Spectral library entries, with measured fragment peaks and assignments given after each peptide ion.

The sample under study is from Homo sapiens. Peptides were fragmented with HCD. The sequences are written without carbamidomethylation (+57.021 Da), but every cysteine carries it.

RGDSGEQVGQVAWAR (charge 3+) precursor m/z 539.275
110.073|6.6 129.067|14.6 130.051|7.2 136.077|11.5 141.067|8.6
158.094|16.5(y1-NH3) 159.093|11.2(W immonium) 169.063|8.6 175.121|26.6(y1) 183.115|12.4
186.089|26.6(internal GQ) 229.132|9.3(y2-NH3) 240.100|6.6 246.159|14.9(y2) 258.128|8.0(internal AW)
285.158|12.6(internal QVG) 301.633|14.4(b6++) 329.160|16.7(b3) 398.186|7.3(b4-H2O) 415.209|9.2(y3-NH3)
416.191|13.3(b4) 432.240|34.3(y3) 472.272|8.0 473.214|43.4(b5) 503.277|90.1(y4)
574.263|15.1(a6) 585.833|7.0 586.337|7.0 602.258|63.0(b6) 602.348|48.0(y5)
619.286|18.6 702.324|13.7(a7) 728.421|7.5 730.313|100.0(b7) 770.400|10.4(y7-NH3)
787.430|63.6(y7) 801.392|12.5(a8) 829.387|11.9(b8) 886.502|7.4(y8) 1014.467|12.2(b10)
Estimated probability: 0.99

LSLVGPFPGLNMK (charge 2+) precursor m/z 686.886
120.082|6.1(F immonium) 127.087|4.4(internal GP-CO) 129.103|4.1(y1-H2O) 155.081|12.1(internal GP) 173.129|20.8(a2)
183.113|11.1(b2-H2O) 185.165|17.7 201.123|28.5(b2) 217.134|8.3(internal PF-CO) 240.135|7.4
245.129|5.3(internal PF) 251.175|5.5 255.171|4.8 258.144|5.8 269.186|5.8
282.181|7.4(internal SLV-H2O) 294.181|5.2 296.197|88.0(b3-H2O) 300.191|4.2(internal SLV) 302.150|4.9(internal GPF)
314.207|11.6(b3) 339.202|13.1 353.219|7.9 375.169|4.6(y3-NH3) 382.209|12.4(internal PGLN)
385.281|9.3 392.198|10.4(y3) 437.251|6.0 513.245|7.7 531.258|4.6
562.300|4.8(y5) 641.343|9.9 642.332|10.3(y6-NH3) 659.354|100.0(y6) 797.365|6.3
806.427|6.4(y7) 903.478|26.7(y8) 942.487|5.3 960.497|51.9(y9) 1059.566|12.3(y10)
Estimated probability: 0.99

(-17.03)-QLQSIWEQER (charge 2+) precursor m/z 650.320
101.071|21.7(Q immonium) 102.055|3.1(E immonium) 110.071|8.9 120.081|10.2 129.065|4.6
129.102|6.1 133.086|17.2 136.076|4.9 146.059|4.1 147.113|4.3
159.092|8.2(W immonium) 173.128|4.0 175.119|19.1(y1) 177.112|5.0 188.070|21.6
193.096|4.4 197.128|21.1(a2) 198.087|22.2 199.071|4.1 205.097|7.5
215.139|3.4 225.122|11.9(b2) 242.149|5.4(internal LQ) 261.157|3.4 304.163|6.1(y2)
316.128|3.1(internal WE) 353.182|35.3(b3) 412.218|4.1(a4) 415.192|3.0(y3-NH3) 422.203|57.7(b4-H2O)
432.219|17.3(y3) 440.213|11.1(b4) 507.292|5.7 535.285|4.5(b5-H2O) 543.252|3.8(y4-H2O)
561.262|22.8(y4) 730.318|5.2(y5-NH3) 747.341|100.0(y5) 860.428|15.0(y6) 947.456|23.7(y7)
Estimated probability: 0.99

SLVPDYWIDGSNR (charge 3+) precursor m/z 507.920
120.083|4.8 129.104|5.4 130.067|9.8 132.083|3.7 136.078|7.5(Y immonium)
159.094|33.6(W immonium) 173.131|54.1(a2) 175.121|7.4(y1) 185.095|5.6(internal PD-CO) 201.126|42.2(b2)
213.090|30.7(internal PD) 229.121|3.6(internal ID) 300.197|8.5(b3) 322.161|3.2(internal YW-CO) 348.161|6.1
350.156|4.6(internal YW) 376.156|29.5(internal PDY) 395.199|4.0 416.196|4.8(y4-NH3) 433.221|72.8(y4)
447.232|3.2 518.250|3.5 530.236|5.5(y5-H2O) 531.232|3.4 534.241|8.3
548.250|100.0(y5) 558.264|4.7 562.238|14.6(internal PDYW) 576.278|3.3 611.786|4.4(y10++)
633.313|4.2 643.326|3.2(y6-H2O) 661.333|41.8(y6) 675.337|5.5(b6) 744.346|4.9
762.353|4.8 847.417|13.3(y7) 861.435|5.2 1010.486|11.0(y8) 1125.513|6.6(y9)
Estimated probability: 0.99

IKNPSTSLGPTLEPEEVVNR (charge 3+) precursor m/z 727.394
102.056|4.9(E immonium) 110.072|25.7 120.082|16.8 129.103|56.1 136.077|6.6
155.082|5.1(internal GP) 175.119|9.4(y1) 181.097|4.6(internal PT-H2O) 199.108|8.1(internal PT) 223.156|20.4
226.118|8.8 227.102|7.3(internal EP) 238.118|5.1 242.187|7.3(b2) 244.130|8.1
251.151|22.5 261.157|4.9 302.150|11.9 304.176|5.7 320.161|6.9
356.146|4.4(internal EPE) 356.231|6.1(b3) 388.231|8.0(y3) 421.723|26.6(y7++) 455.226|9.9
487.300|9.5(y4) 616.343|17.9(y5) 745.389|13.6(y6) 746.379|8.2 842.438|100.0(y7)
898.507|6.2(b9) 964.534|7.6 971.481|16.1(y8) 1077.612|5.3 1078.597|6.0(b11-H2O)
1084.573|6.4(y9) 1185.613|6.1(y10) 1192.646|5.1 1202.647|13.3 1339.702|4.7
Estimated probability: 0.99